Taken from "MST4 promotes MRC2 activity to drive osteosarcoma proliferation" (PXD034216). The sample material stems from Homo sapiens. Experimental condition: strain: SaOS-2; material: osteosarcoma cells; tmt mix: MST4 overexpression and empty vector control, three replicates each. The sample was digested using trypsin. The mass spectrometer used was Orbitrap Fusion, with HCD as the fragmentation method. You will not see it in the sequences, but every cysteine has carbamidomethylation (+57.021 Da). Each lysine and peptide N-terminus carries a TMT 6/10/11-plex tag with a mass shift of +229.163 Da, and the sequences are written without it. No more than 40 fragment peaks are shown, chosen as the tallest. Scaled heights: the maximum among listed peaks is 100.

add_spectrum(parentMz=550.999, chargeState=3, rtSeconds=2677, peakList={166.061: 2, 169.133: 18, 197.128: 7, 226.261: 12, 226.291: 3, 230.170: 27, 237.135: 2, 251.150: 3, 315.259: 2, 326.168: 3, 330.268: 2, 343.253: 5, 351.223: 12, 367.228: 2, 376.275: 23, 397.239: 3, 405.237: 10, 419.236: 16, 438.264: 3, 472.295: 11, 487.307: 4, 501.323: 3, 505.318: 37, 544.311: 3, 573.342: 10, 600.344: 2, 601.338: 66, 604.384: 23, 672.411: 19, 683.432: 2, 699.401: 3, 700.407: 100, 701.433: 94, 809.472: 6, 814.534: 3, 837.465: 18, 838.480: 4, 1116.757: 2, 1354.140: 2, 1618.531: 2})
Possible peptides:
1. IEEVHLPVEK [0.99]
PTMs: only the fixed ones
Chemical formula: C70[13C]8H129N15[15N]2O21
Calculated monoisotopic mass: 1649.9758 Da
Bonds covered: 9 of 9
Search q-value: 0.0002
Species: Homo sapiens
Order not fixed by the main ion series: none
Identified fragments:
700.407  b4
701.433  y4
601.338  b3
505.318  y2
230.170  whole tag
604.384  y3
376.275  y1
672.411  a4
837.465  b5
169.133  int PV-CO
419.236  b5++
351.223  y4++
472.295  b2
573.342  a3
197.128  int PV
809.472  a5
343.253  b1
487.307  y2-H2O
251.150  int HL
326.168  int PVE
237.135  int VH
315.259  a1
683.432  y4-H2O